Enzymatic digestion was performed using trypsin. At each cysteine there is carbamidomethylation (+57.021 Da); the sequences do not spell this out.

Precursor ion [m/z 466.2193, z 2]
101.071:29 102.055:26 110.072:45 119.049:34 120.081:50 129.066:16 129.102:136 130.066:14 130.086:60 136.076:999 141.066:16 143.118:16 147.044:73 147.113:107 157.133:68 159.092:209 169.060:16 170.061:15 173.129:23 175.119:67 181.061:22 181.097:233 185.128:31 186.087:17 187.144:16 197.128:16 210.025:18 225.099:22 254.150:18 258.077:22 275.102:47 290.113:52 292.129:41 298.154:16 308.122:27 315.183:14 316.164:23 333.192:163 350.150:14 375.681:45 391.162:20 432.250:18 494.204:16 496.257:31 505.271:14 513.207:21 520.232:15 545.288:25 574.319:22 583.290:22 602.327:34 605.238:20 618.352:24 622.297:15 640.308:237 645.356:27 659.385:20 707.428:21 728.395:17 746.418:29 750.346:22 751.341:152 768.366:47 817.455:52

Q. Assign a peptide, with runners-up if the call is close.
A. YQGSYWK, probability 99%

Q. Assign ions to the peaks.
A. 101.07 (Q immonium) | 129.10 (y1-H2O) | 130.09 (y1-NH3) | 136.08 (Y immonium) | 147.11 (y1) | 159.09 (W immonium) | 186.09 (internal QG) | 275.10 (b2-NH3) | 290.11 (internal GSY-H2O) | 292.13 (b2) | 308.12 (internal GSY) | 315.18 (y2-H2O) | 316.16 (y2-NH3) | 333.19 (y2) | 350.15 (internal YW) | 375.68 (y6-H2O²⁺) | 494.20 (internal GSYW) | 496.26 (y3) | 583.29 (y4) | 622.30 (y5-H2O) | 640.31 (y5) | 751.34 (y6-NH3) | 768.37 (y6)

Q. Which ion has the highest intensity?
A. m/z 136.076, ion Y immonium, the immonium ion of tyrosine.

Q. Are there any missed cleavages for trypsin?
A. No.

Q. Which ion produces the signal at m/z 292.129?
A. The ion b2 accounts for m/z 292.129: the first 2 residues (YQ), charge 1+.

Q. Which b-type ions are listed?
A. b2.